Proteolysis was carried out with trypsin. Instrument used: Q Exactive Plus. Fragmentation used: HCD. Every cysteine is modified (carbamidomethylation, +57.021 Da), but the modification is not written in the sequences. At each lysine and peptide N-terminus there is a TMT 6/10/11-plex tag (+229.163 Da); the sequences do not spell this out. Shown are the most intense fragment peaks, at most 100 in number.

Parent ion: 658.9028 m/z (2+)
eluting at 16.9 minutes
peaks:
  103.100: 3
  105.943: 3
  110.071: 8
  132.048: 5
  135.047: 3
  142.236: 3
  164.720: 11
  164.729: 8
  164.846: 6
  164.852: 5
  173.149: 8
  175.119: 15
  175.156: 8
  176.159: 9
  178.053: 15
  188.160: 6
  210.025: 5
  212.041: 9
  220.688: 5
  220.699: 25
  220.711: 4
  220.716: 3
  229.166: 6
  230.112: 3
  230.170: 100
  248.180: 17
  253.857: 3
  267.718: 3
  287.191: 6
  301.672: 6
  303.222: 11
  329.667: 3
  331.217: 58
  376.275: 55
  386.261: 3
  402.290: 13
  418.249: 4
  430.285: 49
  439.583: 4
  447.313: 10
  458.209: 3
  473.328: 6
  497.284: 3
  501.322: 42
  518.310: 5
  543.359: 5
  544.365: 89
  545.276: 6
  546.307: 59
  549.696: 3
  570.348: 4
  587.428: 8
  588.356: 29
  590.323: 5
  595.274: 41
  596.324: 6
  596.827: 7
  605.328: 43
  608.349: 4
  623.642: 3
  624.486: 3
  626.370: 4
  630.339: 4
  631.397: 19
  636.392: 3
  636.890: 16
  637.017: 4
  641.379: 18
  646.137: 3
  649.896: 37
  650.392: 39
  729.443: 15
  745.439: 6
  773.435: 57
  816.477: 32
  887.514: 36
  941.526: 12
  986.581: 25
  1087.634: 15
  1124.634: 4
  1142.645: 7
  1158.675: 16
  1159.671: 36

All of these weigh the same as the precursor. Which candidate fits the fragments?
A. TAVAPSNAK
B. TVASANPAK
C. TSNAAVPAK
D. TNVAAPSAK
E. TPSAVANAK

Select B (TVASANPAK).

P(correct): 99%
Interpreted peaks: 376.275 -> y1+, 447.313 -> y2+, 544.365 -> y3+, 729.443 -> y5+, 816.477 -> y6+, 887.514 -> y7+, 986.581 -> y8+, 331.217 -> b1+, 430.285 -> b2+, 501.322 -> b3+, 588.356 -> b4+, 773.435 -> b6+, 941.526 -> b8+, 570.348 -> b4-H2O+, 641.379 -> b5-H2O+, 303.222 -> a1+, 402.290 -> a2+, 473.328 -> a3+, 745.439 -> a6+, 649.896 -> parent-H2O++, 650.392 -> parent-NH3++, 230.112 -> internal ASA, 230.170 -> whole tag